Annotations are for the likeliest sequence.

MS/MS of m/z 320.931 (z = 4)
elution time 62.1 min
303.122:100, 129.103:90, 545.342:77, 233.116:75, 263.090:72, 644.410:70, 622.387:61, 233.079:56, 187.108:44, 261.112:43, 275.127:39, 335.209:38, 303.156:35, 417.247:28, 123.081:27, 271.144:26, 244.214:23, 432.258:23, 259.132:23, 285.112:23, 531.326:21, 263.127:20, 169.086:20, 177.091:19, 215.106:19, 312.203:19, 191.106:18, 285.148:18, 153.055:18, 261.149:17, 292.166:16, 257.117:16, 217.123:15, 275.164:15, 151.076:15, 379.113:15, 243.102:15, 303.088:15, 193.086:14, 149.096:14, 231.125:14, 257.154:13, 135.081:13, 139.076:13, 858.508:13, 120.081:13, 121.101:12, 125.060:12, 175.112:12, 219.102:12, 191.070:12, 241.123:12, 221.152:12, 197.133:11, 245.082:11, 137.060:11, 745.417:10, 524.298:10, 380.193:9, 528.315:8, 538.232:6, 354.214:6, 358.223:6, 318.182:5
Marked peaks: 545.342 (y4), 644.410 (y5), 417.247 (y3), 292.166 (b2), 858.508 (y7), 528.315 (y4-NH3), 538.232 (b4)
ID: KYMDVVKERI (0.99)
Formula: C57H97N15O16S; Monoisotopic mass: 1279.6958 Da; Bonds covered: 6 of 9; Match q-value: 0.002; Order not fixed by the main ion series: K1-Y2, E8-I10

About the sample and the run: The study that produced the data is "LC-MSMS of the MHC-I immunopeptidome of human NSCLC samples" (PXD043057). The sample was prepared from Homo sapiens. The peptides under study were measured in the absence of a protease digestion step. Which instrument? orbitrap.